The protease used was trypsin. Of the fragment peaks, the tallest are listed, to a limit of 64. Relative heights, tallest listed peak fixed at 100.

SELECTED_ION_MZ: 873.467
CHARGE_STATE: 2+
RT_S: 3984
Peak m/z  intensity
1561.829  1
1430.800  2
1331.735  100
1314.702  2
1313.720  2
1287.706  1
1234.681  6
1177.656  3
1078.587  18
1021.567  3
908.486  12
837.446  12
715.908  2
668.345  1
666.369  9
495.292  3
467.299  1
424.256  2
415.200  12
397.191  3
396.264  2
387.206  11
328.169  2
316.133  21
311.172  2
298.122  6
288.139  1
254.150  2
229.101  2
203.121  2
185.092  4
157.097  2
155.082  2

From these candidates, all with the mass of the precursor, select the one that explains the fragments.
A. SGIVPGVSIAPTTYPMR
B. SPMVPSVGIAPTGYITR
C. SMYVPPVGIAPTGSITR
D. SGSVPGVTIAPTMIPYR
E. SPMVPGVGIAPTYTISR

Result: E, SPMVPGVGIAPTYTISR. How many b and y ions match? 0 for A, 9 for B, 0 for C, 0 for D and 15 for E.

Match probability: 0.99
Explained peaks: 837.446: y7; 908.486: y8; 1021.567: y9; 1078.587: y10; 1177.656: y11; 1234.681: y12; 1331.735: y13; 666.369: y13^2; 1430.800: y14; 715.908: y14^2; 1561.829: y15; 185.092: b2; 316.133: b3; 415.200: b4; 668.345: b7; 1313.720: y13-18; 1314.702: y13-17; 298.122: b3-18; 397.191: b4-18; 157.097: a2; 288.139: a3; 387.206: a4; 155.082: int PG; 229.101: int PM; 254.150: int VPG; 311.172: int PGVG; 328.169: int PMV; 424.256: int PGVGI; 495.292: int PGVGIA